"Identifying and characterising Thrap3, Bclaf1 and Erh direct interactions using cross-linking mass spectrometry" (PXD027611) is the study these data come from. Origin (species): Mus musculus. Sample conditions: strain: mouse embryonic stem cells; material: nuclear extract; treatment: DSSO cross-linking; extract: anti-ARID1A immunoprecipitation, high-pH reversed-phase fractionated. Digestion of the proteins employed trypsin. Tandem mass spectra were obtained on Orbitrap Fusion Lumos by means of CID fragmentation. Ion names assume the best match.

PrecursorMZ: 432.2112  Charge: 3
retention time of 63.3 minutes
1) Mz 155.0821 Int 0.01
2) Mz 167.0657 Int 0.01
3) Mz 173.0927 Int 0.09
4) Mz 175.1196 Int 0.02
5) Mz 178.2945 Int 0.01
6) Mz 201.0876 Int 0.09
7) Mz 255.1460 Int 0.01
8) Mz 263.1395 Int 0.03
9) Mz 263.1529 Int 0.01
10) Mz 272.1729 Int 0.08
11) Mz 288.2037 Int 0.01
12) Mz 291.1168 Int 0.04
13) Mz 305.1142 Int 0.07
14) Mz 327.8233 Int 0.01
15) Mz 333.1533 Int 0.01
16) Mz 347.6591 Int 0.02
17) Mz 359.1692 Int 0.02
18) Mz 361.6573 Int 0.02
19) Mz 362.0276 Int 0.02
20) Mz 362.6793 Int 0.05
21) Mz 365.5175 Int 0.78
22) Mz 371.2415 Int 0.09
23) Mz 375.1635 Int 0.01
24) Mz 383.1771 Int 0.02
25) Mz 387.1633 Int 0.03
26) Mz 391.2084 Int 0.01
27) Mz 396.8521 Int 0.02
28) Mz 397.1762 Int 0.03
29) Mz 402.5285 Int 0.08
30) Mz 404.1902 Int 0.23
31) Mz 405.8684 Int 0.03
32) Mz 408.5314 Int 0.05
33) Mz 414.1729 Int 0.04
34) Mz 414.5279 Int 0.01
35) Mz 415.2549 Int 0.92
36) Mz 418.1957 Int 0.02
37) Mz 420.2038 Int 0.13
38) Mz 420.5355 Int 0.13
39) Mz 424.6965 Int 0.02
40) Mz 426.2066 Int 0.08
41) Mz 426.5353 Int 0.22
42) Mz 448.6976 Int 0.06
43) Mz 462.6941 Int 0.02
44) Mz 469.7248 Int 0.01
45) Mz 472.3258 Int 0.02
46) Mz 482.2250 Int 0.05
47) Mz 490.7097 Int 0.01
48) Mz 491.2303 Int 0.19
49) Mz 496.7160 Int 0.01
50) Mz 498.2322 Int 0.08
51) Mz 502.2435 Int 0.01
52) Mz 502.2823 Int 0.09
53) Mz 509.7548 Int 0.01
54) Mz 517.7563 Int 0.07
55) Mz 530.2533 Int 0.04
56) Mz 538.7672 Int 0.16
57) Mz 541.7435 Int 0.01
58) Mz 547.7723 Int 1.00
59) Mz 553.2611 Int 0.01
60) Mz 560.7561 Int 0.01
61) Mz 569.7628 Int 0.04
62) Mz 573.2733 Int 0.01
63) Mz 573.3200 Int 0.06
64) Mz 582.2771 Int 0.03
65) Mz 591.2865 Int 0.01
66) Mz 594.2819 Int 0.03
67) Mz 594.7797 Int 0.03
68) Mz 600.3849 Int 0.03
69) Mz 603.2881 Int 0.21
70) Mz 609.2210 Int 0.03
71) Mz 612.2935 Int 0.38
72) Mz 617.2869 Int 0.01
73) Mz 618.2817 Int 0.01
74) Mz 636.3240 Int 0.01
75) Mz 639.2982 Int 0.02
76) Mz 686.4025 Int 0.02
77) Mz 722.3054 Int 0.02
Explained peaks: y1 +R at 175.1196; y2 +P at 272.1729; y3 +V at 371.2415; y4 +M at 502.2823; y5 +A at 573.3200; y6 +L at 686.4025; y8++ +QE(ca) at 491.2303; y8+++ at 327.8233; y9++ +I at 547.7723; y9+++ at 365.5175; y10++ +E at 612.2935; y10+++ at 408.5314; b2 +AE at 201.0876; b5 +IQE(ca) at 609.2210; b6 +L at 722.3054; y2-NH3 at 255.1460; y7-H2O++ at 418.1957; y8-H2O++ at 482.2250; y9-H2O++ at 538.7672; y10-H2O++ at 603.2881; a2 at 173.0927; precursor-H2O+++ at 426.2066; precursor-NH3+++ at 426.5353
Match: AEIQELAMVPR with a calcium ion in place of two protons (+37.947 Da) (unlocalised)
Est. probability: 0.90
Taxon: Mus musculus | Measured neutral mass: 1293.612 Da